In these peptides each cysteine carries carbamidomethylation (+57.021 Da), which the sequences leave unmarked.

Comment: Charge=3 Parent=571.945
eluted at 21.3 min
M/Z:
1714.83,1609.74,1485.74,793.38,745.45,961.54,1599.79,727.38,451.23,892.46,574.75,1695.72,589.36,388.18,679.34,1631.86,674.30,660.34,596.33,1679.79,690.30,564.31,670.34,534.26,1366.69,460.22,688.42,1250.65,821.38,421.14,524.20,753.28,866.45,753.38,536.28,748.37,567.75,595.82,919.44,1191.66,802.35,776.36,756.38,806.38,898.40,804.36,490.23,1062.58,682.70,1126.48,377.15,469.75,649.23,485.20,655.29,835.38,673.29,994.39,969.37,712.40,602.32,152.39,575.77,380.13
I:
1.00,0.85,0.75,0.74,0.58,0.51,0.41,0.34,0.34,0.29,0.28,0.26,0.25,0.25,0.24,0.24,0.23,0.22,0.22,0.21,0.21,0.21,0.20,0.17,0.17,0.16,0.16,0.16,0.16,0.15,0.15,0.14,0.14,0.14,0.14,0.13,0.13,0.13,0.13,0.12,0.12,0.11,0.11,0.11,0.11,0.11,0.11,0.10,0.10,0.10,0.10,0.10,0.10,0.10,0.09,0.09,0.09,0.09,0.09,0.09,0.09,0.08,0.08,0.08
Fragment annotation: y6-18^2 at 388.18; y3 at 451.23; y4 at 564.31; y5 at 679.34; y6-17 at 776.36; y6 at 793.38; b8-18 at 804.36; y7 at 892.46
Leading candidate: ATGIMNSFVNDIFER, 0.90
Modified residues: none; Molecular formula: C75H116N20O24S; Share of listed intensity explained: 17%; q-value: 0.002; Measured neutral mass: 1712.813 Da; Residues whose order the peaks leave open: A1-F8, F13-R15

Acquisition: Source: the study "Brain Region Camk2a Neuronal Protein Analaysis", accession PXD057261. The sample is from Mus musculus. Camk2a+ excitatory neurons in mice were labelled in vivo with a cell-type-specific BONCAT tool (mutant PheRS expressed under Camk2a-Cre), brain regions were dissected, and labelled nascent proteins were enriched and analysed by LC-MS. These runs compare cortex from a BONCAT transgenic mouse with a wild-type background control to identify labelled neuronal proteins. The sample: extract: BONCAT-labelled protein enrichment (DBCO beads). Enzymatic digestion was performed using trypsin. Spectra from timsTOF Pro.